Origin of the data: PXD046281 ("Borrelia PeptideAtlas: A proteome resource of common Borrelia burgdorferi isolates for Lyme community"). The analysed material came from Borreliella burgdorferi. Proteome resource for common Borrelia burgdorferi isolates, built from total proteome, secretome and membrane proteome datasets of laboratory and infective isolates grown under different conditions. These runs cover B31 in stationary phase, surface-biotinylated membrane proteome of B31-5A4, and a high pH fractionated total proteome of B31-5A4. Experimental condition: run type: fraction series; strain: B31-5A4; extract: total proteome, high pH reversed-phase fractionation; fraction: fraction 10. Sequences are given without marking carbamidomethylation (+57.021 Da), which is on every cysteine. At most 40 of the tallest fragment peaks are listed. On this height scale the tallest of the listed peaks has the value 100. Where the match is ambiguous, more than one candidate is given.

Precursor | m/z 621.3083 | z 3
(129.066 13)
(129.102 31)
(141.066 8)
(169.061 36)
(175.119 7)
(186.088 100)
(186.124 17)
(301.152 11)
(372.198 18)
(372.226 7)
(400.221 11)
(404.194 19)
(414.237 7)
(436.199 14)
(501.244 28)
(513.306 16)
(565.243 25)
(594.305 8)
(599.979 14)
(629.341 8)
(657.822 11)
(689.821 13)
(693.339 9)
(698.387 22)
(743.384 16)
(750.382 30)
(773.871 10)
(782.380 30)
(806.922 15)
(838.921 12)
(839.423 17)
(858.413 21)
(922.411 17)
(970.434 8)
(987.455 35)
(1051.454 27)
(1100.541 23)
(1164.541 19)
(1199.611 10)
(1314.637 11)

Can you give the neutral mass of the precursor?
In daltons, 1860.903, from (m/z − 1.00728) × 3.

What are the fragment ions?
b2-NH3 = 169.061, y1 = 175.119, b2 = 186.088, internal GK = 186.124, internal GKD = 301.152, y3-CH4SO = 372.198, internal GKDV = 400.221, y6++ = 404.194, internal IGKD = 414.237, y3 = 436.199, y4-CH4SO = 501.244, y4 = 565.243, parent-CH4SO+++ = 599.979, y5-CH4SO = 629.341, y11-CH4SO++ = 657.822, y11++ = 689.821, y5 = 693.339, b7 = 698.387, y6-CH4SO = 743.384, y13-CH4SO++ = 750.382, y13-NH3++ = 773.871, y13++ = 782.380, y14-CH4SO++ = 806.922, y14++ = 838.921, y14++ M+1 = 839.423, y7-CH4SO = 858.413, y7 = 922.411, y8-CH4SO = 987.455, y8 = 1051.454, y9-CH4SO = 1100.541, y9 = 1164.541, y10-CH4SO = 1199.611, y11-CH4SO = 1314.637

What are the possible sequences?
{"GQIGKDVIEDNKENM(ox)R": "99%"}

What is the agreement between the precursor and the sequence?
The computed m/z is 621.3073; the error is therefore +1.7 ppm.

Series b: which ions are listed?
b2 and b7.

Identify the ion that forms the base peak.
Assignment for m/z 186.088: b2, i.e. the first 2 residues (GQ), charge 1+.